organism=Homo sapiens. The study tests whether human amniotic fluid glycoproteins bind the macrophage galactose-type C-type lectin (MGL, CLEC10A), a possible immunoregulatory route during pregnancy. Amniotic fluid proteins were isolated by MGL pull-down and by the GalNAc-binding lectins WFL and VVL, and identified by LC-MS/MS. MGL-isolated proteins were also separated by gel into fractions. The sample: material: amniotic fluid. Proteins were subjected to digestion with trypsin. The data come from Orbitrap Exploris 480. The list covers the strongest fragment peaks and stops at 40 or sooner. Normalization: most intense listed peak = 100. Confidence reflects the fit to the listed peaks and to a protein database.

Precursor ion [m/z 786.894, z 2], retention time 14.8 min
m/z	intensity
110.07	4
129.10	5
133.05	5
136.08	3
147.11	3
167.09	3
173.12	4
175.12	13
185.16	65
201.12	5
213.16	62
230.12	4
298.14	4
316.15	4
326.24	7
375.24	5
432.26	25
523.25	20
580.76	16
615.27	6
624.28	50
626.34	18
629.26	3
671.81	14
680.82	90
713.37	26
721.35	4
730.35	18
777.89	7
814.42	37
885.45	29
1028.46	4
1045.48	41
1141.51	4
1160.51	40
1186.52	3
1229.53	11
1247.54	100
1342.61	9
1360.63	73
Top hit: LVLSDC(+57.02)ATSH(+57.02)GSLR
Confidence: medium, 75%
Measured neutral mass: 1571.773 Da
Ion assignments: y1 (175.12), y3 (375.24), y4 (432.26), y5 (626.34), y6 (713.37), y7 (814.42), y8 (885.45), y9 (1045.48), y9++ (523.25), y10 (1160.51), y10++ (580.76), y11 (1247.54), y11++ (624.28), y12 (1360.63), y12++ (680.82), y13++ (730.35), b2 (213.16), b3 (326.24), y9-NH3 (1028.46), y11-H2O (1229.53), y11-H2O++ (615.27), y12-H2O (1342.61), y12-H2O++ (671.81), y13-H2O++ (721.35), a2 (185.16), parent-H2O++ (777.89), internal-LS (201.12), internal-LSD-H2O (298.14), internal-LSD (316.15), immonium H (110.07)